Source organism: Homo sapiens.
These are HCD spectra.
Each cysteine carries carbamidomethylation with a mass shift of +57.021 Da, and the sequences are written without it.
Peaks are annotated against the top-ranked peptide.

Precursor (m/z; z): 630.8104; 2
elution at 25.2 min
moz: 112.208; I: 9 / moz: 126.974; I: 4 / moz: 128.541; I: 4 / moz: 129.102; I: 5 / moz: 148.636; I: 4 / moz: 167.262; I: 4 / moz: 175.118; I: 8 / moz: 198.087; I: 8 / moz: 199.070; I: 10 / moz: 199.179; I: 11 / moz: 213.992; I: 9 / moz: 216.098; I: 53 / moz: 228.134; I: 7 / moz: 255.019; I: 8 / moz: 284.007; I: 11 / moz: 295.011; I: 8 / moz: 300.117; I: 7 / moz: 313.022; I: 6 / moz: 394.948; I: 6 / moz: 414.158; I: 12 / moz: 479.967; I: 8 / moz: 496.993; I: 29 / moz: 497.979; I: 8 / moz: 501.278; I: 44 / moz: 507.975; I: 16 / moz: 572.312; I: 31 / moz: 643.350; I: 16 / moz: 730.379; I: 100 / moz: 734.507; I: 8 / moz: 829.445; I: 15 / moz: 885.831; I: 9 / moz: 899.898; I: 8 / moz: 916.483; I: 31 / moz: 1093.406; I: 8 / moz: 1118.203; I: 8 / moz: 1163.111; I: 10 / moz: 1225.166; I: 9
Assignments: 175.12 = y1 | 501.28 = y5 | 572.31 = y6 | 643.35 = y7 | 730.38 = y8 | 829.45 = y9 | 916.48 = y10 | 216.10 = b2 | 198.09 = b2-H2O | 199.07 = b2-NH3 | 414.16 = b4-H2O
ID: NTESVSAAPSAAR
Confidence in the match: secure
Modified residues: none | Molecular formula: C50H85N17O21 | Calculated mass: 1259.6106 Da | Mass error: -3.4 ppm | Matched intensity: 59% | Bonds covered: 8 of 12 | Source protein: CST complex subunit STN1 (STN1, Q9H668) | Location: 93-105 | Protein's organism: Homo sapiens | Precursor neutral mass: 1259.606 Da | Order not shown by the fragments: N1-T2, P9-A12